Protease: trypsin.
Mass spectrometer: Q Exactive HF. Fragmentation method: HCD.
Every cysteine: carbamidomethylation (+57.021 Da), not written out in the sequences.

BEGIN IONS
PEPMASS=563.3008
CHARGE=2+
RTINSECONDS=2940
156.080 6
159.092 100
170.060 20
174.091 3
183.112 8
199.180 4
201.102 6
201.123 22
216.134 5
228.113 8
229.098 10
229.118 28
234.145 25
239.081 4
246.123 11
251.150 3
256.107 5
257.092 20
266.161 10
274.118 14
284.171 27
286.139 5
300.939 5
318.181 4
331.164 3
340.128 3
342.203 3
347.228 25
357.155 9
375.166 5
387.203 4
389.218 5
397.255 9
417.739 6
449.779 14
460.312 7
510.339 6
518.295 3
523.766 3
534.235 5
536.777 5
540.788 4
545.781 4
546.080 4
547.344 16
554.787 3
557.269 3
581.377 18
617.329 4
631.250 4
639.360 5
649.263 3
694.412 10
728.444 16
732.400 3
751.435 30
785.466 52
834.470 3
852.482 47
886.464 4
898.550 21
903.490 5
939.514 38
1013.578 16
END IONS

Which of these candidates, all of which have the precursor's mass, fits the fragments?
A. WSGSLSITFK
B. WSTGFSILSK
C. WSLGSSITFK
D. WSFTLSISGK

Best fit: B
b and y ions matched: 3 for A, 10 for B, 4 for C and 3 for D.

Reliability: 99%
Fragment matches:
imm(W): 159.092
int(SI-18): 183.112
int(SI): 201.123
y2-18: 216.134
y2: 234.145
a2: 246.123
b2-18: 256.107
b2: 274.118
y3: 347.228
b3-18: 357.155
b3: 375.166
y8-18^2: 417.739
y4: 460.312
y5: 547.344
prec-17^2: 554.787
y6: 694.412
y7: 751.435
y8-18: 834.470
y8: 852.482
y9: 939.514